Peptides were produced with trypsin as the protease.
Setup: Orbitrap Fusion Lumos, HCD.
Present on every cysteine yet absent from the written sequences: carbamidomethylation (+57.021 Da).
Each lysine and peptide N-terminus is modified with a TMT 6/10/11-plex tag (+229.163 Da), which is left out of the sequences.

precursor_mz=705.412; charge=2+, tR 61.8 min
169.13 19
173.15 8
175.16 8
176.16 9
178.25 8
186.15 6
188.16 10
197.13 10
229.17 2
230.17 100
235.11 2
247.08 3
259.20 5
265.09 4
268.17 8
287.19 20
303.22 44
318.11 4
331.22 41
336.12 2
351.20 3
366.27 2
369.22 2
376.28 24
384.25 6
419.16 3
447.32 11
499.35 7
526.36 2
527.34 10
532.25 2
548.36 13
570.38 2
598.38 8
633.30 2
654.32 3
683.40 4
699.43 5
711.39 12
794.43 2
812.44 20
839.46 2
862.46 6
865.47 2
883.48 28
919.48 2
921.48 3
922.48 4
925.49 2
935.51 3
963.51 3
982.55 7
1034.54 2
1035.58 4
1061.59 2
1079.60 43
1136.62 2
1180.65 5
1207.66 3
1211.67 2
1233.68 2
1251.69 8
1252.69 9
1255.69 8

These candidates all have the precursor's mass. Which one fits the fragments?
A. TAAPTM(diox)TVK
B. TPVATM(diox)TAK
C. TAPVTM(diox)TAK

B: TPVATM(diox)TAK. Count the b and y ions that match: 4 for A, 15 for B and 12 for C.

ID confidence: 90%
Fragment annotation: 169.13: PV-CO internal; 197.13: PV internal; 230.17: cleaved tag; 247.08: TM(diox)-H2O internal; 265.09: TM(diox) internal; 268.17: PVA internal; 303.22: a1; 318.11: ATM(diox)-H2O internal; 331.22: b1; 336.12: ATM(diox) internal; 369.22: PVAT internal; 376.28: y1; 447.32: y2; 499.35: a3; 527.34: b3; 532.25: PVATM(diox) internal; 548.36: y3; 570.38: a4; 598.38: b4; 633.30: PVATM(diox)T internal; 699.43: b5; 711.39: y4; 794.43: y5-H2O; 812.44: y5; 862.46: b6; 865.47: y6-H2O; 883.48: y6; 935.51: a7; 963.51: b7; 982.55: y7; 1034.54: b8; 1061.59: y8-H2O; 1079.60: y8